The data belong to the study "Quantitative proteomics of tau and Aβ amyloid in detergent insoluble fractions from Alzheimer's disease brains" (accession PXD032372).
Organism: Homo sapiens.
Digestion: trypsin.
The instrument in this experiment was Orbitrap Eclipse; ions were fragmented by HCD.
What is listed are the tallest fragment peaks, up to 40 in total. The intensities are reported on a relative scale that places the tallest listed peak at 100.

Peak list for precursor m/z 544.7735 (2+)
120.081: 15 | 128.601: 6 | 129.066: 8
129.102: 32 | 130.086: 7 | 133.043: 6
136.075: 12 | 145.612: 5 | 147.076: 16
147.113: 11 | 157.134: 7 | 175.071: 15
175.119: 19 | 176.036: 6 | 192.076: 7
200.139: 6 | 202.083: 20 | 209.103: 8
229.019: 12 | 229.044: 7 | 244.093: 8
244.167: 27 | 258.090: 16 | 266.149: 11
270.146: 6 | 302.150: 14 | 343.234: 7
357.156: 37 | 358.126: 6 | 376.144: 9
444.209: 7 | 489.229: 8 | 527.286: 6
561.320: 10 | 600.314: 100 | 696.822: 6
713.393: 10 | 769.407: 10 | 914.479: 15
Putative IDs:
  SSSNIPC[Carbamidomethyl]VPK - 99%
Mods: carbamidomethylation on C7; Chemical formula: C45H77N13O16S; Calculated monoisotopic mass: 1087.5332 Da; Share of listed intensity explained: 64%; Cleavages seen: 6 of 9; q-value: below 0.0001; From protein: E3 ubiquitin-protein ligase UBR3 (UBR3, Q6ZT12); Residues: 191-200; Organism: Homo sapiens; Precursor neutral mass: 1087.532 Da; Order not fixed by the main ion series: S3-N4, P6-C7
Labelled peaks:
y1-H2O: 129.102
y1-NH3: 130.086
imm. C(cam): 133.043
a2: 147.076
y1: 147.113
b2: 175.071
internal SN: 202.083
b3-H2O: 244.093
y2: 244.167
internal PC[Carbamidomethyl]: 258.090
y3: 343.234
internal PC[Carbamidomethyl]V: 357.156
b4: 376.144
b5: 489.229
y5: 600.314
y6: 713.393
y8: 914.479